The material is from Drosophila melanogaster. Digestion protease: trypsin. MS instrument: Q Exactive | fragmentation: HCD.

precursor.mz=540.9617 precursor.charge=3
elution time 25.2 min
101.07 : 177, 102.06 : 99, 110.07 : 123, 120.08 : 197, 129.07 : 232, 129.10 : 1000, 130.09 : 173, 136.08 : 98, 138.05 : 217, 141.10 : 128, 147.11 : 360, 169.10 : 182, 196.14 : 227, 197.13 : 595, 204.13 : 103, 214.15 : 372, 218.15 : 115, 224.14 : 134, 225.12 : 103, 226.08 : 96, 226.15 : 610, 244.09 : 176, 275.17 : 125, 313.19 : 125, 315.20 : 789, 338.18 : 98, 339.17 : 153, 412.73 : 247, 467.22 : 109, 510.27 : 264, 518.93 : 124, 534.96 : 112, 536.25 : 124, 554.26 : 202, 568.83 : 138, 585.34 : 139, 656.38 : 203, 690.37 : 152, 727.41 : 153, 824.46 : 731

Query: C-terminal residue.
K, that is, lysine.

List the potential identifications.
1. QINESPKPAAGNVPAK	confident, 99%

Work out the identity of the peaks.
- y1, 147.11
- y2, 218.15
- y3, 315.20
- y6, 585.34
- y7, 656.38
- y8, 727.41
- y9, 824.46
- y9^2, 412.73
- y12^2, 568.83
- y14^2, 690.37
- y1-H2O, 129.10
- y1-NH3, 130.09
- b2-H2O, 224.14
- b2-NH3, 225.12
- b3-H2O, 338.18
- b3-NH3, 339.17
- b4-H2O, 467.22
- b5-H2O, 554.26
- a1, 101.07
- a2, 214.15
- precursor-H2O^3, 534.96
- int. AG, 129.07
- int. PA-CO, 141.10
- int. PA, 169.10
- int. VP, 197.13
- int. NE-H2O, 226.08
- int. PK, 226.15
- int. NE, 244.09
- int. SPK, 313.19
- int. PAAGNV, 510.27
- immonium E, 102.06